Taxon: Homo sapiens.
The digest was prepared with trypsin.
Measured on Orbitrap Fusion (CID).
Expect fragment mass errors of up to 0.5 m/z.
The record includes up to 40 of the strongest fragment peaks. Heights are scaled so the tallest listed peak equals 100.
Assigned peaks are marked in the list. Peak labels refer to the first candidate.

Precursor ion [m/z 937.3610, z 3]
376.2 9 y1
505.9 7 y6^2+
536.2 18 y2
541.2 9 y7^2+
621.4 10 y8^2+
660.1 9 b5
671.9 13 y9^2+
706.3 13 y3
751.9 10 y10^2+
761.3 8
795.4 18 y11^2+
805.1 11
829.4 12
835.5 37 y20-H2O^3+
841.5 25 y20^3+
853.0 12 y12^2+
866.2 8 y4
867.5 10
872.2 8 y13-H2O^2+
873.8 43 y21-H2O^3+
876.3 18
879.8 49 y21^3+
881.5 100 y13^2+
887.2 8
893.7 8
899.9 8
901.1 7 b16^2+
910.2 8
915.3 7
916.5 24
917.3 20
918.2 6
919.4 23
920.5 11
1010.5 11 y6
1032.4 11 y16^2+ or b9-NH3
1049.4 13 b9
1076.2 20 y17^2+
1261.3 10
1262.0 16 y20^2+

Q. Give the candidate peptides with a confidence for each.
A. (+42.01)-MDPNC(+57.02)SC(+57.02)AAGDSC(+57.02)TC(+57.02)AGSC(+57.02)K(+42.01)C(+57.02)K(+229.16)
Confidence in the match: 0.99
Close rivals: -

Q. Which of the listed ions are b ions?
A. b5, b9 and b16.